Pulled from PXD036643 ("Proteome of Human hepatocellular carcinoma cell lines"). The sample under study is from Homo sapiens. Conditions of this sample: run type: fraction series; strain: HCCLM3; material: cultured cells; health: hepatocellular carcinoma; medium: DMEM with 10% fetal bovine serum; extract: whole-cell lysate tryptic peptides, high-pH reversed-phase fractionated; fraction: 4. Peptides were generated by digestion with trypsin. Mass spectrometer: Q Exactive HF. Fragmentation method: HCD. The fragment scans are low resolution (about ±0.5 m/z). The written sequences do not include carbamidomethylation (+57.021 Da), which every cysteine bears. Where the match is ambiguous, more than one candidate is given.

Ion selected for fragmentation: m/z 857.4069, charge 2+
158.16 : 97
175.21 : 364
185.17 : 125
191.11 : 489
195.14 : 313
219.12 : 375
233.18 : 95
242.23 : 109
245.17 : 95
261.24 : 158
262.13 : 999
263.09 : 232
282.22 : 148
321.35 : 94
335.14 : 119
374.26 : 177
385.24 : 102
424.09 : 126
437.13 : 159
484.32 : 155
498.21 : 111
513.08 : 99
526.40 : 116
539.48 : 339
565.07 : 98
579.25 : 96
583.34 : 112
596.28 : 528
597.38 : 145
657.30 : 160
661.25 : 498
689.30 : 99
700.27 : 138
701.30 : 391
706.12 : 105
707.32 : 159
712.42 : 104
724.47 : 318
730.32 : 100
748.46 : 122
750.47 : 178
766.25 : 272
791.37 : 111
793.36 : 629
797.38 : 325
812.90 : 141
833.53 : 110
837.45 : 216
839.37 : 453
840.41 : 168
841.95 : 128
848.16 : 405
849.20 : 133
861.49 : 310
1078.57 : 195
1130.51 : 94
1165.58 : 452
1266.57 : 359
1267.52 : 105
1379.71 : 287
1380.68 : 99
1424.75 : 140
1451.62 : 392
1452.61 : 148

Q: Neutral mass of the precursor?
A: 1712.799 Da, where the mass equals 2 times (m/z − 1.00728).

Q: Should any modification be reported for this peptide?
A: None to report.

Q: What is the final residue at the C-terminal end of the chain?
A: Arginine, symbol R.

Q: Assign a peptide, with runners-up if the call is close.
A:
- AFAGTTSGCHQGPGPLR 99%

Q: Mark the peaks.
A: 262.13 is a3 | 596.28 is y6 | 191.11 is a2 | 1165.58 is y11 | 848.16 is prec-H2O 2+ | 219.12 is b2 | 175.21 is y1 | 1266.57 is y12 | 539.48 is y5 | 724.47 is y7 | 861.49 is y8 | 1078.57 is y10 | 707.32 is y7-NH3 | 597.38 is y6 M+1 | 1424.75 is y14 | 748.46 is y15 2+ | 583.34 is y11 2+ | 1267.52 is y12 M+1 | 385.24 is y3 | 158.16 is y1-NH3